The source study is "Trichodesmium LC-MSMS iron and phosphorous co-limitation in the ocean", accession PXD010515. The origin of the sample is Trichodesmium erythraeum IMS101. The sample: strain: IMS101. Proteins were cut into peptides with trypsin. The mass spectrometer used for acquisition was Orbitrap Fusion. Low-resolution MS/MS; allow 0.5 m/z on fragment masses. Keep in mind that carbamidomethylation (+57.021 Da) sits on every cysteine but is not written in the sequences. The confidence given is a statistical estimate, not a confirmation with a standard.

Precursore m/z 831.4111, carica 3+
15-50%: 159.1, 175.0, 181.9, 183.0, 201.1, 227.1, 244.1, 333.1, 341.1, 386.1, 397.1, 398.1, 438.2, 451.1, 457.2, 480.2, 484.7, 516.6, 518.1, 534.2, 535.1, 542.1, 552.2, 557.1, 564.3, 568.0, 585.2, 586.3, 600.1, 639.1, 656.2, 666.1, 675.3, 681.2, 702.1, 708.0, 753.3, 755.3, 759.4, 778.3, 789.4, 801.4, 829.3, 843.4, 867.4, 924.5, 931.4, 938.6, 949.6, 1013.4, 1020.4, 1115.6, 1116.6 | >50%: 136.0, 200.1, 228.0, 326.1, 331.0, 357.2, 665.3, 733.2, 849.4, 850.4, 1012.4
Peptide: MGGSM(ox)PGVLNAANEQAVALFLEEK, 0.50; alternatively M(ox)GGSMPGVLNAANEQAVALFLEEK, 0.40
Same sequence; the site is what is uncertain.
Precursor neutral mass: 2491.211 Da
Interpreted peaks, assuming the first:
849.4: y7
665.3: y5
733.2: b8
778.3: y6
518.1: y4
480.2: b5
333.1: b4
666.1: y5 isotope